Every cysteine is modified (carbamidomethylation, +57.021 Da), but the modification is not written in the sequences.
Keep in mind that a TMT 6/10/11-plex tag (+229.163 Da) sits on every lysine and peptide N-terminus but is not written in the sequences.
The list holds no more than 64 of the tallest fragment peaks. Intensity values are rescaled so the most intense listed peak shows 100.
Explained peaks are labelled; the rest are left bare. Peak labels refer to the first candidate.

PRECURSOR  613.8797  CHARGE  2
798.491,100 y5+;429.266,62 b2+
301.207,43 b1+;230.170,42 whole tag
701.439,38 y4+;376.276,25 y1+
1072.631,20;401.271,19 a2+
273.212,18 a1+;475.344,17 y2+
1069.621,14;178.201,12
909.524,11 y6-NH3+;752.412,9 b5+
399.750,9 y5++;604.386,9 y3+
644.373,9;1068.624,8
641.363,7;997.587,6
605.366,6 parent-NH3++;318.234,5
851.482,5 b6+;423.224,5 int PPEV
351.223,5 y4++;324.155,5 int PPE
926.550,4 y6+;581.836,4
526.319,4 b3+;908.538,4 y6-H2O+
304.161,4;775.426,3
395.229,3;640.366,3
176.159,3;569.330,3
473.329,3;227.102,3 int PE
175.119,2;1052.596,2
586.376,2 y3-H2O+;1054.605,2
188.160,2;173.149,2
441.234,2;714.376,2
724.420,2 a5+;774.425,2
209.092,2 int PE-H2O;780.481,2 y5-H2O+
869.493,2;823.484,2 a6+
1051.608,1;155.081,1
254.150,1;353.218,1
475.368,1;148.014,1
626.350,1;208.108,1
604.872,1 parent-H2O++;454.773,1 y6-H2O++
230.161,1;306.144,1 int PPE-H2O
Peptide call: AQPPEVK - 0.99
PTMs: only the fixed ones; Molecular formula: C50[13C]8H97N11[15N]2O15; Precursor mass error: +1.0 ppm; Matched intensity: 77%; Backbone bonds with an ion: 6 of 6; Organism: Mus musculus; Residues the ladder does not order: none

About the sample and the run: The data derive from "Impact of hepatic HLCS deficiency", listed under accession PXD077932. Taxonomy: Mus musculus. Conditions of this sample: run type: fraction series; material: liver; genotype: Hlcs floxed; time: 24 h fasted; tmt mix: eGFP-injected control and iCre-injected Hlcs liver knockout; fraction: 14. Protease: trypsin. Acquired on Orbitrap Fusion Lumos with HCD.